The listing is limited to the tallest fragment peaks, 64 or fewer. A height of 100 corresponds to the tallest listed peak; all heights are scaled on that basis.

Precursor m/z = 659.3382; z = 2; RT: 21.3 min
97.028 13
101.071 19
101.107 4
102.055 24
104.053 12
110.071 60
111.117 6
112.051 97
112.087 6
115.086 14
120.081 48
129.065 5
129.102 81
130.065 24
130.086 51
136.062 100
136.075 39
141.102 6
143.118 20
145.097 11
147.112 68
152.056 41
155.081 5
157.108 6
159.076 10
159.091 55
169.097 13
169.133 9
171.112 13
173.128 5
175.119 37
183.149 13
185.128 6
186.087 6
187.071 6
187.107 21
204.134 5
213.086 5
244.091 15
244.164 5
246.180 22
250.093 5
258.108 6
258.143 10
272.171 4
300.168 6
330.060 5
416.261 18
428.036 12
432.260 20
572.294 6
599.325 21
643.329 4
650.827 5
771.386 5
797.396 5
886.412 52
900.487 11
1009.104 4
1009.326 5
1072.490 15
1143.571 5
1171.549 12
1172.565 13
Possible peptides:
1. RTQWAQDWVK	0.99
Chemical formula: C60H88N18O16; Precursor error: -0.5 ppm; Bond coverage: 6 of 9; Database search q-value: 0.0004; From protein: NUP-family purine nucleoside permease (CCNA_00187, A0A0H3C3Z4); Observed mass: 1316.662 Da; Stretches of unproven order: R1-W4
Matched peaks:
97.028 13 n/a
101.071 19 imm Q
101.107 4 imm K
102.055 24 n/a
104.053 12 n/a
110.071 60 n/a
111.117 6 n/a
112.051 97 n/a
112.087 6 imm R-17
115.086 14 n/a
120.081 48 n/a
129.065 5 n/a
129.102 81 y1-18
130.065 24 n/a
130.086 51 y1-17
136.062 100 n/a
136.075 39 n/a
141.102 6 n/a
143.118 20 n/a
145.097 11 n/a
147.112 68 y1
152.056 41 n/a
155.081 5 n/a
157.108 6 n/a
159.076 10 n/a
159.091 55 imm W
169.097 13 n/a
169.133 9 n/a
171.112 13 n/a
173.128 5 n/a
175.119 37 n/a
183.149 13 n/a
185.128 6 n/a
186.087 6 n/a
187.071 6 n/a
187.107 21 n/a
204.134 5 n/a
213.086 5 n/a
244.091 15 n/a
244.164 5 n/a
246.180 22 y2
250.093 5 n/a
258.108 6 n/a
258.143 10 n/a
272.171 4 n/a
300.168 6 n/a
330.060 5 n/a
416.261 18 n/a
428.036 12 n/a
432.260 20 y3
572.294 6 b4
599.325 21 n/a
643.329 4 b5
650.827 5 prec-17^2+
771.386 5 b6
797.396 5 n/a
886.412 52 b7
900.487 11 n/a
1009.104 4 n/a
1009.326 5 n/a
1072.490 15 b8
1143.571 5 a9
1171.549 12 b9
1172.565 13 n/a

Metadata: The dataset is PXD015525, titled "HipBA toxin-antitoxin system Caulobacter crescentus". The biological source of the sample is Caulobacter vibrioides NA1000. Sample details: strain: NA1000; material: cells; genotype: wild type; time: exponential phase; medium: PYE; extract: SCX fraction, IMAC phosphopeptide enrichment. Digestion protease: trypsin. Instrument used: Q Exactive. Fragmentation used: HCD.